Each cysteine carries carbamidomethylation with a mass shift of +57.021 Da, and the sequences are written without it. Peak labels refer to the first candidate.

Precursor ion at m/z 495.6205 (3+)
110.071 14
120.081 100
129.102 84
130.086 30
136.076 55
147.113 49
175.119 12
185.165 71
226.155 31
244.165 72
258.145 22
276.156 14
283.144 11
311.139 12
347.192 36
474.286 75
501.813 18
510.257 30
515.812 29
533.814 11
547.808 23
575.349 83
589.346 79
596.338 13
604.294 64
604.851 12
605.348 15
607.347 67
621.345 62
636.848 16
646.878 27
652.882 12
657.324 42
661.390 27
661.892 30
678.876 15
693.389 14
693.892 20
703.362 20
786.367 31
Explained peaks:
y1 147.113
y2 244.165
y10 2+ 636.848
y11 2+ 693.389
b9 2+ 547.808
b10 2+ 621.345
y1-H2O 129.102
y1-NH3 130.086
y2-H2O 226.155
y10-CH4SO 2+ 604.851
y11-CH4SO 2+ 661.390
a2 185.165
precursor-CH4SO 3+ 474.286
immonium F 120.081
y10-CH4SO 2+ isotope 605.348
y11-CH4SO 2+ isotope 661.892
y11 2+ isotope 693.892
Candidates:
#1 VIDRPM(+15.99)RPLFPK 90%
Modified residues: oxidation on M6
Monoisotopic mass: 1483.8333 Da
Backbone bonds with an ion: 5 of 11
Protein: Polyribonucleotide nucleotidyltransferase (pnp, C7GDJ9)
Location: 114-125
Organism: Roseburia intestinalis
Residues whose order the peaks leave open: D3-L9

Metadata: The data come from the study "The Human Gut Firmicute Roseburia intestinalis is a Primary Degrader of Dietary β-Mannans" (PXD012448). The sample was sourced from Roseburia intestinalis L1-82. Sample details: strain: L1-82; genome: PRJNA30005; medium: YCFA with 0.5% acetylated galactoglucomannan; time: mid-exponential phase. The enzyme used for digestion was trypsin. Instrument used: Q Exactive. Fragmentation used: HCD.